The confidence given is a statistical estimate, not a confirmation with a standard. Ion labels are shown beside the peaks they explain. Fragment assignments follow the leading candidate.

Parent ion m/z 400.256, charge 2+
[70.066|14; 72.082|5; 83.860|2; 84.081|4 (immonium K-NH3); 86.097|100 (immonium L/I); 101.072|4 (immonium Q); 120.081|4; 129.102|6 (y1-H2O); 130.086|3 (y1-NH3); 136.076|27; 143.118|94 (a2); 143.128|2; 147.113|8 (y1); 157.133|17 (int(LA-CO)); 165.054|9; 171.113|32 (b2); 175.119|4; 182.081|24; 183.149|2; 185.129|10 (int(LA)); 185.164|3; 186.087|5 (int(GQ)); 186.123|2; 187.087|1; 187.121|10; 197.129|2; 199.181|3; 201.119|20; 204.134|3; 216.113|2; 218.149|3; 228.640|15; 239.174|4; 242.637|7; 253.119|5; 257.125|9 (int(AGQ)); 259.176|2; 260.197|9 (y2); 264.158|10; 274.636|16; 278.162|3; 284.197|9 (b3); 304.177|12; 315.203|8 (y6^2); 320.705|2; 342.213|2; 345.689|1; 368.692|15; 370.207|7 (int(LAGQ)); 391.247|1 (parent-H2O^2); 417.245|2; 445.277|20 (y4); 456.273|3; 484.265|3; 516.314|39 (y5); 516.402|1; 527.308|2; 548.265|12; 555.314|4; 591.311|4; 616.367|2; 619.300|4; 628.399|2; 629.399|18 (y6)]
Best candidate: GLLAGQIK
Confidence in the match: highly likely, 95%
Other possibilities: none
Molecular formula: C36H66N10O10 | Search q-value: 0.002 | Measured neutral mass: 798.497 Da | Order not fixed by the main ion series: G1-L2, G5-Q6

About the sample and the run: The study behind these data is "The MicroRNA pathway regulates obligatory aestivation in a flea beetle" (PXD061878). Sampled organism(s): Psylliodes chrysocephalus. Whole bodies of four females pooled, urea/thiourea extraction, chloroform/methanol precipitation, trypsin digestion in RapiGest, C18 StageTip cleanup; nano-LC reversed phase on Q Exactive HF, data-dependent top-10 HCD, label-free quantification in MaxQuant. Sample conditions: material: whole body, adult females (pool of 4). Digestion: trypsin. Fragmentation by HCD.